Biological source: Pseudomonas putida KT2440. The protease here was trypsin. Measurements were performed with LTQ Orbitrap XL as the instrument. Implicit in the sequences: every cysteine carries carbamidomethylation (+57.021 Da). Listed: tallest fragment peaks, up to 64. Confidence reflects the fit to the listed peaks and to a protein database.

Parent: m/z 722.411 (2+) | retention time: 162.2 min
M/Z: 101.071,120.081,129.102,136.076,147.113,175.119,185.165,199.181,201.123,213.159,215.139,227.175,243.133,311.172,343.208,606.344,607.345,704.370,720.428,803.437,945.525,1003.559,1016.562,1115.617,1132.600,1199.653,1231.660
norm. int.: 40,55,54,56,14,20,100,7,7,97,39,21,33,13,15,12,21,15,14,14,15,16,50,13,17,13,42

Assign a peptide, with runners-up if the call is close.
1. VIVESLVYHLSGK [secure]

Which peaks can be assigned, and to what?
y(1)-18 at 129.102, immonium Y at 136.076, y(1) at 147.113, a(2) at 185.165, SL internal at 201.123, b(2) at 213.159, y(6) at 704.370, y(7) at 803.437, y(9) at 1003.559, y(10) at 1132.600, y(11) at 1231.660

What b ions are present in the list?
b2.

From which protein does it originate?
Dienelactone hydrolase family protein (PP_4178, Q88FC0), residues 4 to 16.